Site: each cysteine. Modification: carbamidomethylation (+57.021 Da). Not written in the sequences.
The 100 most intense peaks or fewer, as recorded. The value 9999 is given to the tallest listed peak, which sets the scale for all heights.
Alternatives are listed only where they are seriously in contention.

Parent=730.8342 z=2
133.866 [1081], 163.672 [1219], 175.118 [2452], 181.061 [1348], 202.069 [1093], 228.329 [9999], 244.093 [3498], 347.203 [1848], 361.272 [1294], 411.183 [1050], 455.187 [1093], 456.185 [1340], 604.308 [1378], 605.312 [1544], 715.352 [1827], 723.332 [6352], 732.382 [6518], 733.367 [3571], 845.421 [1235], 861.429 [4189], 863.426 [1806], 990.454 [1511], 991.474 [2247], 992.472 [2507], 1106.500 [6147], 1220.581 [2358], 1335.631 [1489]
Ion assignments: 175.118 is y1 | 347.203 is y3 | 604.308 is y5 | 244.093 is b2
Call: QDLDEQQQETAR - 0.90
Calculated monoisotopic mass: 1459.6539 Da
Intensity explained: 13%
Bond coverage: 4 of 11
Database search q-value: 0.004
Taxon: Kingella kingae
Residues whose order the peaks leave open: Q1-D2, L3-Q7, Q8-E9, T10-A11

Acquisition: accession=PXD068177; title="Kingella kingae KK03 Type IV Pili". Species of origin: Kingella kingae PYKK081. Proteolytic enzyme: trypsin. Data were collected on Orbitrap Exploris 480.